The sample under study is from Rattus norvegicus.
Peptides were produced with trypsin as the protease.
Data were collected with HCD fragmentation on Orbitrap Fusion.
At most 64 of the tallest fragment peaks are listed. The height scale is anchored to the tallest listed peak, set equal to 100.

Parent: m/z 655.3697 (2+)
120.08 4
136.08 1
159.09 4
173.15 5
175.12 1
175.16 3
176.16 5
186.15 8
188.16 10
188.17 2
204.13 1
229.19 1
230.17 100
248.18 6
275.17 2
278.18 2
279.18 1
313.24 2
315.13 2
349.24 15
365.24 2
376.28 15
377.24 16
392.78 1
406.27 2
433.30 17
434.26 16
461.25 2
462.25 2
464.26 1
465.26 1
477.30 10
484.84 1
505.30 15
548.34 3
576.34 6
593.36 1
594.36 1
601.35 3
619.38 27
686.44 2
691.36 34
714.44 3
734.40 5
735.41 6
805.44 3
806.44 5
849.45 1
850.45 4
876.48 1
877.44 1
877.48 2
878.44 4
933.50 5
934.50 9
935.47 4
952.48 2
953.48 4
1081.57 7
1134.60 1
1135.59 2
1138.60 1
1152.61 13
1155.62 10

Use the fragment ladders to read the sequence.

With a charge of 2+, the precursor at m/z 655.3697 amounts to 1308.725 Da as a neutral molecule.

y series, reading in from the C-terminus, initial value water plus a proton (19.018):
y1 376.28: +357.26 = K(+229.16)
y2 433.30: +57.02 = G
y3 619.38: +186.08 = W
y4 734.40: +115.02 = D
y5 805.44: +71.04 = A
y6 876.48: +71.04 = A
y7 933.50: +57.02 = G
What is left from the last y ion to MH+: 376.23 = F with the terminal +229.16

The b series goes from the N-terminus, and its starting value is a proton (1.007):
b1 377.24: +376.23 = F with the terminal +229.16
b2 434.26: +57.02 = G
b3 505.30: +71.04 = A
b4 576.34: +71.04 = A
b5 691.36: +115.02 = D
b6 877.44: +186.08 = W
(MH+ - H2O) less the final b ion: 414.28 = a mass that would fit G + K(+229.16)

matched_peptide = (+229.16)-FGAADWGK(+229.16); calculated_mass = 1308.723 Da.

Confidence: very high, 99%
Interpreted peaks:
* 120.08 = imm F
* 159.09 = imm W
* 230.17 = whole tag
* 315.13 = internal GAAD
* 349.24 = a1
* 376.28 = y1
* 377.24 = b1
* 406.27 = a2
* 433.30 = y2
* 434.26 = b2
* 477.30 = a3
* 505.30 = b3
* 548.34 = a4
* 576.34 = b4
* 619.38 = y3
* 691.36 = b5
* 734.40 = y4
* 805.44 = y5
* 849.45 = a6
* 876.48 = y6
* 877.44 = b6
* 933.50 = y7